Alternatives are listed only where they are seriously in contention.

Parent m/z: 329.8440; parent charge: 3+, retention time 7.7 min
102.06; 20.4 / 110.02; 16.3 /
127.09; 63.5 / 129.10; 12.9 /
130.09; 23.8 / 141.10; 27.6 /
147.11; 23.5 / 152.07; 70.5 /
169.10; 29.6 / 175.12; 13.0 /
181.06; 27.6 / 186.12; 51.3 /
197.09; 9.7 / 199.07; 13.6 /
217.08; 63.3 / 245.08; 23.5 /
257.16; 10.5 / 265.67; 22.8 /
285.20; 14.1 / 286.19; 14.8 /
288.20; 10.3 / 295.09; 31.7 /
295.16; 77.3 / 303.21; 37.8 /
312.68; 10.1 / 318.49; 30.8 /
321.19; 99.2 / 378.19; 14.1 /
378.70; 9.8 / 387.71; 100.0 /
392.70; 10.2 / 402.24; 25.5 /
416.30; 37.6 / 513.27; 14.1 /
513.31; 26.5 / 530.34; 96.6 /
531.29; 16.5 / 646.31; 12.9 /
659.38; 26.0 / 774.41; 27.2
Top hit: NVDENIRK
Conf.: confident
Alternatives: none in contention
Elemental formula: C40H70N14O15 | Precursor error: -4.4 ppm | Species: Homo sapiens | Measured neutral mass: 986.510 Da | Residues the ladder does not order: N1-V2
What each peak is:
imm. E: 102.06
y1-18: 129.10
y1-17: 130.09
y1: 147.11
a2: 186.12
b2-17: 197.09
internal DE-28: 217.08
internal DE: 245.08
y4-17(2+): 257.16
y4(2+): 265.67
y2-18: 285.20
y2-17: 286.19
y2: 303.21
y5-18(2+): 321.19
y6-18(2+): 378.70
y6(2+): 387.71
y3: 416.30
internal ENIR: 513.27
y4-17: 513.31
y4: 530.34
y5: 659.38
y6: 774.41

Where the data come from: The biological source of the sample is Homo sapiens. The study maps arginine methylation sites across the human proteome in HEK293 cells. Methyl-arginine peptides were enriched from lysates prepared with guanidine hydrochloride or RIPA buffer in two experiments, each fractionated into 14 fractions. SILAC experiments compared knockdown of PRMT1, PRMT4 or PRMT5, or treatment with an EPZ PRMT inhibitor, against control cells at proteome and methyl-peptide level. Sample conditions: strain: HEK293; material: cells; extract: total proteome; method: SILAC labelling; fraction: 07. Protease: trypsin. Peptides were fragmented with HCD.